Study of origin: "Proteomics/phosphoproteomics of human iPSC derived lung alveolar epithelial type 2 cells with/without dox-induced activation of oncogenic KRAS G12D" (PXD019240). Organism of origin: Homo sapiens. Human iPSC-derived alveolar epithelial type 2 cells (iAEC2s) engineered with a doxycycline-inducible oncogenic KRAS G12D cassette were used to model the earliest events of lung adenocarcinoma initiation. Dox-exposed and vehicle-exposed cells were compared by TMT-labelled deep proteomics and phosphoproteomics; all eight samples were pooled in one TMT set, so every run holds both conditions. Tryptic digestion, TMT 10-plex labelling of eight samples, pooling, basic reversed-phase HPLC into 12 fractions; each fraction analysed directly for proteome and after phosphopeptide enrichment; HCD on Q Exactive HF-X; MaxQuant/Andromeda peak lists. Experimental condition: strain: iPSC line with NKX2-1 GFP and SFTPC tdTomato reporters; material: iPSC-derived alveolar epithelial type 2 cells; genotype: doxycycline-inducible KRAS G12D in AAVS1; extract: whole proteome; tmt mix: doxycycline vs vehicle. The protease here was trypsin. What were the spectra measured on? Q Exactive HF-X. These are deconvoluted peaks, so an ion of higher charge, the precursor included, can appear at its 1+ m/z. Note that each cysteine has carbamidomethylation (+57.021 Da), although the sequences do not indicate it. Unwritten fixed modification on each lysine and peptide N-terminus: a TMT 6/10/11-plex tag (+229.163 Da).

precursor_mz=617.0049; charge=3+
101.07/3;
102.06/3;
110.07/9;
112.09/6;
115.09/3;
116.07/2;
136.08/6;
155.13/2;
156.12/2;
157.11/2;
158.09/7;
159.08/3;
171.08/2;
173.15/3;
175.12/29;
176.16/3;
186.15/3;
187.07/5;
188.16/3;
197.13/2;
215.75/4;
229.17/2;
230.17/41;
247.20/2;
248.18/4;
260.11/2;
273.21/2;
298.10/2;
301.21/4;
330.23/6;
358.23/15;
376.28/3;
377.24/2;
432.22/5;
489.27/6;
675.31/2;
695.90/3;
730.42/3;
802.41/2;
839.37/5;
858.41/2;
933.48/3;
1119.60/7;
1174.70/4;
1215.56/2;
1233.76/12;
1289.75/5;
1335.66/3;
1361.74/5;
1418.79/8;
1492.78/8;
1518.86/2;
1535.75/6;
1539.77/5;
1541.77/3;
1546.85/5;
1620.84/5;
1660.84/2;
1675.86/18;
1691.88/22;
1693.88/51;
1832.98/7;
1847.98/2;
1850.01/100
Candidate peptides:
1) QMQLSKNEQER, 99%
Theoretical neutral mass: 1847.9929 Da | Intensity explained: 28% | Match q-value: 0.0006 | Source protein: Solute carrier family 12 member 7 (SLC12A7, Q9Y666) | Protein's organism: Homo sapiens | Residues whose order the peaks leave open: Q3-L4, S5-K6, N7-E8, Q9-E10
Peak labels:
* 101.07 = imm(Q)
* 102.06 = imm(E)
* 112.09 = imm(R-NH3)
* 157.11 = y1-H2O
* 158.09 = y1-NH3
* 175.12 = y1
* 230.17 = tag ion
* 330.23 = a1
* 358.23 = b1
* 432.22 = y3
* 489.27 = b2
* 675.31 = y5
* 730.42 = b4
* 1119.60 = y7
* 1174.70 = b6